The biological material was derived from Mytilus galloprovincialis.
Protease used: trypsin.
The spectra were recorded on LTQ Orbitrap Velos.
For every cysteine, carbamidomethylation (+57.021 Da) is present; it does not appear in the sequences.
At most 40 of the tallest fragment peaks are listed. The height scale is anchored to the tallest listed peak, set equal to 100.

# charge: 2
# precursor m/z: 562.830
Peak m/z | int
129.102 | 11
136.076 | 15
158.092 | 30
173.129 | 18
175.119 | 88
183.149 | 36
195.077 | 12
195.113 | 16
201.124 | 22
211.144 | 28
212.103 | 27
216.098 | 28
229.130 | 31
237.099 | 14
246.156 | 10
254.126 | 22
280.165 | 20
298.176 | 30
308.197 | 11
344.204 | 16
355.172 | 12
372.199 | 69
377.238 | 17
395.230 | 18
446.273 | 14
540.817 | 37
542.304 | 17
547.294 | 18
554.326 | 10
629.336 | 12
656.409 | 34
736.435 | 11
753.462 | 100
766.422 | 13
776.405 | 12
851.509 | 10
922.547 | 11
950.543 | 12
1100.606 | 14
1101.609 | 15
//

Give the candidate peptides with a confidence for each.
1. TNRPPLSLAR	0.99

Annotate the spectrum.
y1 at 175.12, y2 at 246.16, y4 at 446.27, y6 at 656.41, y7 at 753.46, y7^2 at 377.24, b2 at 216.10, b3 at 372.20, b7 at 766.42, b9 at 950.54, y1-NH3 at 158.09, y2-NH3 at 229.13, y7-NH3 at 736.44, b3-NH3 at 355.17, a3 at 344.20, a9 at 922.55, int. LS-CO at 173.13, int. PL-CO at 183.15, int. PP at 195.11, int. LS at 201.12, int. PL at 211.14, int. PLS-H2O at 280.17, int. PLS at 298.18, int. PPL at 308.20, int. PPLS at 395.23